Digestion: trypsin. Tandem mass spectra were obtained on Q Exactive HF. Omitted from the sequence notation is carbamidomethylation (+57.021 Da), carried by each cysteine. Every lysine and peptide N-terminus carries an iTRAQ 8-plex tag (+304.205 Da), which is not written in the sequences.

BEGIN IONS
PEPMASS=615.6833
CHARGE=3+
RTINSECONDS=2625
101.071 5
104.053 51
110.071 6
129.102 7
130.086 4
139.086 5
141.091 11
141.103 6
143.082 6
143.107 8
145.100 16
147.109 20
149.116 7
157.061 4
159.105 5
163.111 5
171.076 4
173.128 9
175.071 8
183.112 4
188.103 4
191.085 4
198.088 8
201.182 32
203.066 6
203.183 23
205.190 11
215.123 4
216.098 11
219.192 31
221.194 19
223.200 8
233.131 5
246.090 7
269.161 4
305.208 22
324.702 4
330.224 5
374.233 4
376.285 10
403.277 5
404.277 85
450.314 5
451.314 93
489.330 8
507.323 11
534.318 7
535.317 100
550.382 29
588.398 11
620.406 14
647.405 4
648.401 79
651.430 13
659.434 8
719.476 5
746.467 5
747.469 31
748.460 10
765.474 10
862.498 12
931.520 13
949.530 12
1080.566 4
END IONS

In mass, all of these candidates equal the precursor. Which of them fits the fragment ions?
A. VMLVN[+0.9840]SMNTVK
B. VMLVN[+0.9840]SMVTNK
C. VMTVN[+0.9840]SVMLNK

A, VMLVN[+0.9840]SMNTVK.

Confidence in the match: firm
Peak labels: {"imm M": 104.053, "internal N[+0.9840]S-CO": 175.071, "internal NT-CO": 188.103, "internal NT-H2O": 198.088, "internal N[+0.9840]S": 203.066, "internal NT": 216.098, "internal MN": 246.090, "intact tag": 305.208, "y4-H2O^2": 374.233, "a1": 376.285, "b1": 404.277, "y1": 451.314, "a2": 507.323, "b2": 535.317, "y2": 550.382, "a3": 620.406, "b3": 648.401, "y3": 651.430, "a4": 719.476, "b4": 747.469, "y4": 765.474, "b5": 862.498, "b6-H2O": 931.520, "b6": 949.530, "b7": 1080.566}